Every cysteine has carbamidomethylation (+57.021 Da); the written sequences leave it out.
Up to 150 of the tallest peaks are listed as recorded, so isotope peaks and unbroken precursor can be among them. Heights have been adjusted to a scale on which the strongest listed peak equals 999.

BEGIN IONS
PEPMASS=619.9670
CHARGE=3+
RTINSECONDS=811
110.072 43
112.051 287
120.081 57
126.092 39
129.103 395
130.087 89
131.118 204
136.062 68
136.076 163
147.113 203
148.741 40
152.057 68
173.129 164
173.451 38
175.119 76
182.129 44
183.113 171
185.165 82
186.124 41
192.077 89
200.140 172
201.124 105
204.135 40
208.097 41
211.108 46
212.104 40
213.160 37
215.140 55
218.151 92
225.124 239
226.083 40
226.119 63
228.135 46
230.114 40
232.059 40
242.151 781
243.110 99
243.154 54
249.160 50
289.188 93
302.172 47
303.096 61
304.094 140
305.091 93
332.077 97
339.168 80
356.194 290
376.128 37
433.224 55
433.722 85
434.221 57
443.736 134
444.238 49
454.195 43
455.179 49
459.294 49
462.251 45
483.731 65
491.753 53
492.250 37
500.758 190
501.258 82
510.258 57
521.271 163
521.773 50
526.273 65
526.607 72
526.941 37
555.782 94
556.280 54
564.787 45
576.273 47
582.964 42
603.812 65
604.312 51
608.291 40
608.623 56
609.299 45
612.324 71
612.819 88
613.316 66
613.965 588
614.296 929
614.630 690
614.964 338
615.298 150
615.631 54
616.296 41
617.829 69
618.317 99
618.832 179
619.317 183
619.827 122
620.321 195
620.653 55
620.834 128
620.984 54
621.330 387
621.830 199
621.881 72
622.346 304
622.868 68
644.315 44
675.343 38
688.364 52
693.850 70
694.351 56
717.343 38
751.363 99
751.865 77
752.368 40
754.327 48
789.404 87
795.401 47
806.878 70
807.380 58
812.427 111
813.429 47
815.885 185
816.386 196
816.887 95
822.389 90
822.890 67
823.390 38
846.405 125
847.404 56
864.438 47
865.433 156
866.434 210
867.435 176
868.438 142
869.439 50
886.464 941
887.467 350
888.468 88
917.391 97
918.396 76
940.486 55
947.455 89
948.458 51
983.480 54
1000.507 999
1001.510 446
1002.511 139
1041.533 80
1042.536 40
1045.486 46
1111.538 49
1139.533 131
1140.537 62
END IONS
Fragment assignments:
147.113	y1
218.151	y2
510.258	y4
754.327	y6
917.391	y7
1045.486	y8
644.315	y10++
693.850	y11++
751.363	y12++
815.885	y13++
228.135	b2
129.103	y1-H2O
130.087	y1-NH3
201.124	y2-NH3
492.250	y4-H2O
806.878	y13-H2O++
211.108	b2-NH3
339.168	b3-H2O
454.195	b4-H2O
455.179	b4-NH3
795.401	b7-H2O
462.251	b8-H2O++
200.140	a2
613.965	precursor-H2O+++
614.296	precursor-NH3+++
136.076	Y immonium
614.630	precursor-NH3+++ isotope
614.964	precursor-NH3+++ 2nd isotope
615.298	precursor-NH3+++ 3rd isotope
694.351	y11++ isotope
751.865	y12++ isotope
752.368	y12++ 2nd isotope
807.380	y13-H2O++ isotope
816.386	y13++ isotope
816.887	y13++ 2nd isotope
918.396	y7 isotope
First choice: QVEDVNKKYEDEYAK
Match probability: 99%
Modified residues: none | Elemental formula: C81H124N20O30 | Calculated monoisotopic mass: 1856.8792 Da | Precursor mass error: -0.0 ppm | Share of listed intensity explained: 30% | Cleavages seen: 10 of 14 | Precursor neutral mass: 1856.879 Da | Order not fixed by the main ion series: Q1-V2, N6-K7, E10-D11, E12-Y13

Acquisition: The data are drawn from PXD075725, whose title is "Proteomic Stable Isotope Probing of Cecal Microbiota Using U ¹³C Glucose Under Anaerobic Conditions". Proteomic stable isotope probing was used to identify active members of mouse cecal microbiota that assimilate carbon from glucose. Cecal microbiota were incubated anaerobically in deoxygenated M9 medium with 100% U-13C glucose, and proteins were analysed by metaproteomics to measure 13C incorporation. Conditions of this sample: organism: mouse cecal microbiota; treatment: 100% U-13C glucose labelling; medium: deoxygenated M9 medium with 0.3 g/L sodium thioglycolate; setting: anaerobic incubation. Proteolysis was carried out with trypsin. Acquisition details: instrument Orbitrap Fusion Lumos, fragmentation HCD.